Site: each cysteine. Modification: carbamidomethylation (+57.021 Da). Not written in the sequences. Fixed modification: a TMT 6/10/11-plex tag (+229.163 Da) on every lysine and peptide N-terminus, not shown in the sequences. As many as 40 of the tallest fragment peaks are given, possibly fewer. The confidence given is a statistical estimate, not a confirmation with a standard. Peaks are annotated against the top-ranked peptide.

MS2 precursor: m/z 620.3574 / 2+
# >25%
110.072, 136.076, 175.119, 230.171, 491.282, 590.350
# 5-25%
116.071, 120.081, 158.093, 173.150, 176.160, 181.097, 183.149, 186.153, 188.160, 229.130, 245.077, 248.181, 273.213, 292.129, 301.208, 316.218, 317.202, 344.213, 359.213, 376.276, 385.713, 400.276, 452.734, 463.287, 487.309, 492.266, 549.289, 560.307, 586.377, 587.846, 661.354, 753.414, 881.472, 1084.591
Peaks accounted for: cleaved tag at 230.17, y(1) at 175.12, b(3) at 590.35, Imm-Y at 136.08, b(2) at 491.28, y(1)-NH3 at 158.09, b(1) at 344.21, b(5) at 881.47, Imm-F at 120.08, YQ internal at 292.13, a(2) at 463.29, y(2)-NH3 at 229.13, b(4) at 753.41, a(1) at 316.22
Sequences that fit:
1. NFVYQLAR	99%
Theoretical neutral mass: 1238.6974 Da; Error: +2.3 ppm; Share of listed intensity explained: 58%; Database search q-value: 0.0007

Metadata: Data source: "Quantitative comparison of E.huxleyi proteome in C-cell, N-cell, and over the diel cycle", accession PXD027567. The sample originates from Emiliania huxleyi. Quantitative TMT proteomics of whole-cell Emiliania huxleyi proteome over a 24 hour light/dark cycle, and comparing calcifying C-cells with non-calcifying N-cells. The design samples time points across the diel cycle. The peptides come from proteins digested with trypsin. Peptides were fragmented with HCD and the spectra were recorded on Q Exactive HF.